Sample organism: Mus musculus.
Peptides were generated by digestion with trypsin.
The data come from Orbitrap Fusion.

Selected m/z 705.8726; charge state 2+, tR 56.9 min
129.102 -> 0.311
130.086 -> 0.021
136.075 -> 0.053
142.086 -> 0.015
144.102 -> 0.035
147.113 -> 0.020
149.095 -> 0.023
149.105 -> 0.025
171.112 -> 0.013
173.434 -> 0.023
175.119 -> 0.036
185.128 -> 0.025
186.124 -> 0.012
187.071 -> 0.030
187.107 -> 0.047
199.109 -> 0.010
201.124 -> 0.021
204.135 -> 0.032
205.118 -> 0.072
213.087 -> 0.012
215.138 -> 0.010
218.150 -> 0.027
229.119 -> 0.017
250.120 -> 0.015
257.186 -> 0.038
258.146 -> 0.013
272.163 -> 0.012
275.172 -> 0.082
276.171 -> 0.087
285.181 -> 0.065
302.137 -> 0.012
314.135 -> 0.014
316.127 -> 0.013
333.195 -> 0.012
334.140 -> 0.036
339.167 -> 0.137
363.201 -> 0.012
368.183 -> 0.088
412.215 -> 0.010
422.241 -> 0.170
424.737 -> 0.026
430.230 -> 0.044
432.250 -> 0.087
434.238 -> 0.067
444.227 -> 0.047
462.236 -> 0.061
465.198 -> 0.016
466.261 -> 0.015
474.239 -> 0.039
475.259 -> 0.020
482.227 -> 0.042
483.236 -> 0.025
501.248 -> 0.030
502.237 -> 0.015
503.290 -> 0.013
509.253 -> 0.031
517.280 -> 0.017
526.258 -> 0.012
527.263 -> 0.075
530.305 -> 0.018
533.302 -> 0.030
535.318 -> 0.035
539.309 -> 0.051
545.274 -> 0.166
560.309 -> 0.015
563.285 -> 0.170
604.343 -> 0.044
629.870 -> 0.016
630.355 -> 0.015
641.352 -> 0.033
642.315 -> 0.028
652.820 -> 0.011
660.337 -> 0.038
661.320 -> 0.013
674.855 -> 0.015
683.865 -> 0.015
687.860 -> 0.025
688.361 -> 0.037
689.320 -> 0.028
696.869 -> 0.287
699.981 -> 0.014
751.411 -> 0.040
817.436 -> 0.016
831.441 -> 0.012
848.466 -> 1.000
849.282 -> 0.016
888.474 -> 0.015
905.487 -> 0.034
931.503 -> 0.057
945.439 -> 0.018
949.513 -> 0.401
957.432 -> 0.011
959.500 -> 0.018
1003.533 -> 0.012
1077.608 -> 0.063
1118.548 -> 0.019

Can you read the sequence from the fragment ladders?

Precursor: m/z 705.8726; charge: 2+; neutral mass: 1409.731 Da.

y series | from C-terminus | start H2O + H+ (19.018):
y1 175.119: +156.101 = R
y2 276.171: +101.052 = T
y3 363.201: +87.030 = S
y4 434.238: +71.037 = A
y5 533.302: +99.064 = V
y6 604.343: +71.041 = A
y7 751.411: +147.068 = F
y8 848.466: +97.055 = P
y9 949.513: +101.047 = T
y10 1077.608: +128.095 = K
What is left from the last y ion to MH+: 333.13 = tentatively F + W, or M(+15.99) + W, order unknown

The b ions, taken from the N-terminus, build up from a proton (1.007):
b ion 187.071: +186.064 = tentatively W, or A + D, or E + G, order unknown
b ion 334.140: +147.069 = F
b ion 462.236: +128.096 = K
b ion 563.285: +101.049 = T
b ion 660.337: +97.052 = P

Reading, N- to C-terminus: {186.064}FKTPFAVASTR (unresolved stretches are given as masses).

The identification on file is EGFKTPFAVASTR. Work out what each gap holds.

EG weighs 186.064, for the gap of 186.064.
Total: 1409.730 Da calculated, 1409.731 Da from the precursor.

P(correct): 0.99
Matched peaks:
175.119  y1 +R
276.171  y2 +T
363.201  y3 +S
434.238  y4 +A
533.302  y5 +V
604.343  y6 +A
751.411  y7 +F
848.466  y8 +P
424.737  y8++
949.513  y9 +T
475.259  y9++
1077.608  y10 +K
539.309  y10++
641.352  y12++ +GF
187.071  b2 +EG
334.140  b3 +F
462.236  b4 +K
563.285  b5 +T
660.337  b6 +P
831.441  y8-NH3
931.503  y9-H2O
466.261  y9-H2O++
530.305  y10-H2O++
316.127  b3-H2O
444.227  b4-H2O
545.274  b5-H2O
959.500  b9-H2O
1118.548  b11-NH3
696.869  prec-H2O++
171.112  int(AV)
199.109  int(TP)
258.146  int(VAS)
333.195  int(GFK)